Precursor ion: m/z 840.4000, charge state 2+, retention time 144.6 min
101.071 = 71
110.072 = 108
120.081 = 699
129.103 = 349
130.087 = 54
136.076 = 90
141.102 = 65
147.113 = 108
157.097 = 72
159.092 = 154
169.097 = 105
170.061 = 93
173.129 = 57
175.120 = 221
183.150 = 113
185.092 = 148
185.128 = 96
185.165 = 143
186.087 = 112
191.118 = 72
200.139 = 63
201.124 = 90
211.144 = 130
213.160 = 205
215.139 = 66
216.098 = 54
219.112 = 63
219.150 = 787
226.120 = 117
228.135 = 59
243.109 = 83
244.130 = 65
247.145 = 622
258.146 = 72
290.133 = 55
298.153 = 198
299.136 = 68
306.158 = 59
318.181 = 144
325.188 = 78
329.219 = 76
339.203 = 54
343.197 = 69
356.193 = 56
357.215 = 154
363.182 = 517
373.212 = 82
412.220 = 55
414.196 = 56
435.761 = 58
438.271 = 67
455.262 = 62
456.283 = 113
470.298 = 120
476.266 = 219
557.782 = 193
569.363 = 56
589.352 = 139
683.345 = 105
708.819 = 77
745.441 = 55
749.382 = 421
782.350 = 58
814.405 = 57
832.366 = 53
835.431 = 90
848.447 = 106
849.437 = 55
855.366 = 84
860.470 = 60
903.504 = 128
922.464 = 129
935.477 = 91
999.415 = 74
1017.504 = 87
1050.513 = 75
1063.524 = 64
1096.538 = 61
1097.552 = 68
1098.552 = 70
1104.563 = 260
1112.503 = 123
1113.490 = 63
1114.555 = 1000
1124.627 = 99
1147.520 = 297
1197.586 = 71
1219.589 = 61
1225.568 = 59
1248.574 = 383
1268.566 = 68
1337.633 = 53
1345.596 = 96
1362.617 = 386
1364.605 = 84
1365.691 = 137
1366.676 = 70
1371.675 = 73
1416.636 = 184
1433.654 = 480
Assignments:
120.081 imm F
175.120 y1
186.087 internal-AN
191.118 internal-FA-CO
216.098 internal-NT
219.112 internal-FA
219.150 a2
247.145 b2
306.158 y2
318.181 b3
363.182 y3
476.266 y4
589.352 y5
708.819 y13-NH3++
749.382 y6
782.350 y14-NH3++
848.447 y7
935.477 y8
1050.513 y9
1147.520 y10
1248.574 y11
1345.596 y12-NH3
1362.617 y12
1416.636 y13-NH3
1433.654 y13
Proposed sequence: VFANTD[-18.0106]DSVC[+57.0215]LLGMR
Probability correct: 80%
Close rivals: VFANTDD[-18.0106]SVC[+57.0215]LLGMR [5%]
The site of the modification is ambiguous.
Protein: ATP-dependent 6-phosphofructokinase (PFKP, A0A8V0XHN0) | Location: 752-766 | Protein's organism: Gallus gallus | Measured neutral mass: 1678.785 Da

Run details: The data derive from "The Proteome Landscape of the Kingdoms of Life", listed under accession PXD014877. The protease here was trypsin. Setup: Q Exactive, HCD.